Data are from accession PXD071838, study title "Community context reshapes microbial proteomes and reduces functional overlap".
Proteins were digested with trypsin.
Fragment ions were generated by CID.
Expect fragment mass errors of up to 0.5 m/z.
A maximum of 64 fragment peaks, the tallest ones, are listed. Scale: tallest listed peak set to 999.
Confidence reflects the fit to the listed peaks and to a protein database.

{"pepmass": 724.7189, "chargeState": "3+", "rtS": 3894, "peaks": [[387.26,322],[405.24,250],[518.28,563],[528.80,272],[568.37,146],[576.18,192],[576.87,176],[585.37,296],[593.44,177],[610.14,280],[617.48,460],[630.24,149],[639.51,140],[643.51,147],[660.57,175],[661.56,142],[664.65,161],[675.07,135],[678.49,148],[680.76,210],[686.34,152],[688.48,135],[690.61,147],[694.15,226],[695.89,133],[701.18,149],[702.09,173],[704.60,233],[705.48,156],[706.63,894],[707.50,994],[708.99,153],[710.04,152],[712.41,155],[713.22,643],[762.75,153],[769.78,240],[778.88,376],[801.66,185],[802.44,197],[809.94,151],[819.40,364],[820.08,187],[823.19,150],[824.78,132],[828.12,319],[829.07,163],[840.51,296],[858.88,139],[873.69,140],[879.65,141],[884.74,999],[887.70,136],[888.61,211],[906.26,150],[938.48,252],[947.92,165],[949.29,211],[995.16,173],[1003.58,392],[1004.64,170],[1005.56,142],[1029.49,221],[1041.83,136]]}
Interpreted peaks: 884.74 [b17++] | 518.28 [y4] | 617.48 [y5] | 1003.58 [y9] | 778.88 [b15++] | 387.26 [y3-H2O] | 828.12 [b16++] | 585.37 [b11++] | 840.51 [b8] | 528.80 [b10++] | 405.24 [y3] | 888.61 [y8] | 949.29 [b18++] | 801.66 [y7] | 1004.64 [y9 iso1] | 712.41 [b7] | 686.34 [b13++] | 873.69 [y16++]
Call: KAINDGLQTDIDSALVIEEK - 0.99
Modified residues: none | Formula: C93H158N24O35 | Precursor mass error: +1.3 ppm | From protein: short-chain-enoyl-CoA hydratase (SAMN02745229_03522, A0A1M6DGN5) | Location: 209-228 | Species: Butyrivibrio fibrisolvens | Measured neutral mass: 2171.135 Da | Order taken from the database: K1-N4, D5-L7, T9-D10, A14-L15, E19-K20